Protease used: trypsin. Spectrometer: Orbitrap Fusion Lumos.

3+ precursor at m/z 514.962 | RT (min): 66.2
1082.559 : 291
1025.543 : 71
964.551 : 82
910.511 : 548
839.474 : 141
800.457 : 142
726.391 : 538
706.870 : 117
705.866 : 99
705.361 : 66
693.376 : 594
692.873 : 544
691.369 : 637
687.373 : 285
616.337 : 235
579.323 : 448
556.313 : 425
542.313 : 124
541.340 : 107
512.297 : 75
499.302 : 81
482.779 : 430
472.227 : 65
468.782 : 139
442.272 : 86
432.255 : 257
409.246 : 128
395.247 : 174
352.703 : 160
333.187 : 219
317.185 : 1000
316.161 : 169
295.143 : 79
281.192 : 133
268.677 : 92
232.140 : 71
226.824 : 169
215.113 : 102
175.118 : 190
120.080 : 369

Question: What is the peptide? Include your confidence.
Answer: (+304.21)-RGDAIFFVTGR, probability 0.99

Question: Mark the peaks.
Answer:
- b3++, 317.19
- y8, 910.51
- y6, 726.39
- y5, 579.32
- b6++, 482.78
- b7++, 556.31
- immonium F, 120.08
- y10, 1082.56
- b4-NH3, 687.37
- y4, 432.26
- b3-NH3, 616.34
- y3, 333.19
- y1, 175.12
- y3-NH3, 316.16
- b4++, 352.70
- b5-NH3, 800.46
- y7, 839.47
- b5++, 409.25
- y2-NH3, 215.11
- b6, 964.55
- int(FF), 295.14
- y2, 232.14
- y9, 1025.54

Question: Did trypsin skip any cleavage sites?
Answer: 1, after R1.

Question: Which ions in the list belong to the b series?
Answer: b3, b4, b5, b6 and b7.

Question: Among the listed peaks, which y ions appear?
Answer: y1, y2, y3, y4, y5, y6, y7, y8, y9 and y10.

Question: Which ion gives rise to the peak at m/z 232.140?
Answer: The signal at m/z 232.140 corresponds to y2, namely the last 2 residues (GR), charge 1+.